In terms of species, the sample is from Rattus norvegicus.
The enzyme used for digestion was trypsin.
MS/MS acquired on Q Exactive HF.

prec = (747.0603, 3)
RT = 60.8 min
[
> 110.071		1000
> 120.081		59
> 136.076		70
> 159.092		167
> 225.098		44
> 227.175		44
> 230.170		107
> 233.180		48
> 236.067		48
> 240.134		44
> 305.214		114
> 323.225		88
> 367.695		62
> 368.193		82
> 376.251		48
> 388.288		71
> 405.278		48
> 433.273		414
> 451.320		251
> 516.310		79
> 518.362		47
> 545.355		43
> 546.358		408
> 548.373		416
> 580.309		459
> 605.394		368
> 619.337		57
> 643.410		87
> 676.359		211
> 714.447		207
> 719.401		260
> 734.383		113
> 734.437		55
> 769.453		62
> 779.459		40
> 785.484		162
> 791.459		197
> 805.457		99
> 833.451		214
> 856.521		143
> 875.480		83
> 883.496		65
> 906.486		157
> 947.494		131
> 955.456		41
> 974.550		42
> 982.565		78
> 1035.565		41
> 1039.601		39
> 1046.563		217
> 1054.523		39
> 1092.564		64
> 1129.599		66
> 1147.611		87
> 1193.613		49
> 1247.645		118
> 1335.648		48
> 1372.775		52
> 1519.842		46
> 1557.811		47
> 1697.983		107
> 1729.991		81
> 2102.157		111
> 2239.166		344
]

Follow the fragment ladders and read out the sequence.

With m/z 747.0603 and charge 3+, the precursor has a neutral mass of 2238.159 Da.

y series read C-terminus first; origin at water plus a proton (19.018):
y1 451.320: +432.302 = K(+304.21)
y2 548.373: +97.053 = P
y3 605.394: +57.021 = G
y4 734.437: +129.043 = E
y5 791.459: +57.022 = G
y6 906.486: +115.027 = D
y7 1092.564: +186.078 = W
y8 1193.613: +101.049 = T
Taking the last y ion from MH+ leaves 1045.55 = a stretch that the mass alone does not identify

b ions: N-terminus first, starting mass one proton (1.007):
b1 433.273: +432.266 = Q with the terminal +304.21
b2 580.309: +147.036 = M(+15.99)
b4 734.383: +154.074 = maybe G + P; order not shown
b5 833.451: +99.068 = V
b6 947.494: +114.043 = N
b7 1046.563: +99.069 = V
b8 1147.611: +101.048 = T

So far the sequence reads [TMTpro]-QM[Oxidation][154.074]VNVTWDGEGPK[TMTpro], with masses in place of the unread parts.

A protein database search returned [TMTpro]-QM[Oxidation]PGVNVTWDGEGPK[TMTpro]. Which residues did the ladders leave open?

The gap of 154.074 is PG, calculated 154.074.
Its calculated mass is 2238.160 Da, and the precursor gives 2238.159.

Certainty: 99%
Assignments: {"159.092": "imm W", "305.214": "cleaved tag", "368.193": "internal PGVN", "405.278": "a1", "433.273": "b1", "451.320": "y1", "516.310": "b2-CH4SO", "548.373": "y2", "580.309": "b2", "605.394": "y3", "734.383": "b4", "734.437": "y4", "769.453": "b5-CH4SO", "791.459": "y5", "805.457": "a5", "833.451": "b5", "883.496": "b6-CH4SO", "906.486": "y6", "947.494": "b6", "982.565": "b7-CH4SO", "1046.563": "b7", "1092.564": "y7", "1129.599": "b8-H2O", "1147.611": "b8", "1193.613": "y8", "2239.166": "parent"}